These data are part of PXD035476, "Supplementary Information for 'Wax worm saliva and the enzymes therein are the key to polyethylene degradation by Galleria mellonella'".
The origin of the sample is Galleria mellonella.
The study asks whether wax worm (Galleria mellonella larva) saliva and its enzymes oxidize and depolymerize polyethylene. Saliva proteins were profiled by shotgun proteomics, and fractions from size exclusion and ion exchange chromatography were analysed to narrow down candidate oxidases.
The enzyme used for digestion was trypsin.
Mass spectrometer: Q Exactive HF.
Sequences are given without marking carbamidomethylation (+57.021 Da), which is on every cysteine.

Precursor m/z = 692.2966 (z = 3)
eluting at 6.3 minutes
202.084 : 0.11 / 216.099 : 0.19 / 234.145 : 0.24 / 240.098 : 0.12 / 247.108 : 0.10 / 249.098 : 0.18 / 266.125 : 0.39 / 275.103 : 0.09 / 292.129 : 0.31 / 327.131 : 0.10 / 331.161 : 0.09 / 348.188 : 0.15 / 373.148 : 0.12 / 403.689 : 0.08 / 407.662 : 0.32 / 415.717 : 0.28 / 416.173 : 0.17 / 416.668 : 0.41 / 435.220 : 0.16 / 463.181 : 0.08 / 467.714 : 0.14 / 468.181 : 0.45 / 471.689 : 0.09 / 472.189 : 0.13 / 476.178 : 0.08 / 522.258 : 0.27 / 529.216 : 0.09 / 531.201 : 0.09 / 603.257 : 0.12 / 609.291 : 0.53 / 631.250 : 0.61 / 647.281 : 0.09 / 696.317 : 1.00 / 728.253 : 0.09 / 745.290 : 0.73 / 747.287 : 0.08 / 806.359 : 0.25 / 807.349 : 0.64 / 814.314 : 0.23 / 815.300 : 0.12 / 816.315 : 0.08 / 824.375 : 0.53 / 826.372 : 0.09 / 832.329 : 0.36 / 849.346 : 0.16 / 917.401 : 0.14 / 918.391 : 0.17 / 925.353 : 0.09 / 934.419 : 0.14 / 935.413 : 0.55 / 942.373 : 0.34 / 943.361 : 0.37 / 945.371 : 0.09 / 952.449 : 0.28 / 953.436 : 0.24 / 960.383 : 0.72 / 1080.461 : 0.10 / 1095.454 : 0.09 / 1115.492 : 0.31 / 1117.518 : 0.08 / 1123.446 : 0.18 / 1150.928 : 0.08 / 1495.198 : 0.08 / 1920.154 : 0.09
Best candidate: HQSDYNSQYQQSSSSNSK - secure, 99%
Modified residues: none
Chemical formula: C83H123N27O36
Calculated mass: 2073.8624 Da
Matched intensity: 77%
Protein match: Uncharacterized protein DDB_G0283357-like (LOC113509570, A0A6J1W7G9)
Position in protein: 375-392
Precursor neutral mass: 2073.868 Da
Stretches of unproven order: H1-Q2, S3-D4, S17-K18
Fragment ions: 696.32 y7; 745.29 b6; 960.38 b8; 807.35 y8-NH3; 631.25 b5; 935.41 y9-NH3; 609.29 y6; 824.38 y8; 468.18 b4; 416.67 b7(2+); 266.13 b2; 943.36 b8-NH3; 832.33 b7; 942.37 b8-H2O; 407.66 b7-H2O(2+); 292.13 int QY; 1115.49 y10; 522.26 y5; 806.36 y8-H2O; 234.15 y2; 814.31 b7-H2O; 216.10 int QS; 249.10 b2-NH3; 1123.45 b9; 435.22 y4; 348.19 y3; 934.42 y9-H2O; 467.71 y9-H2O(2+); 373.15 b6(2+); 815.30 b7-NH3; 603.26 a5; 202.08 int NS; 1095.45 a9; 471.69 b8-H2O(2+); 331.16 y3-NH3; 403.69 y8-H2O(2+)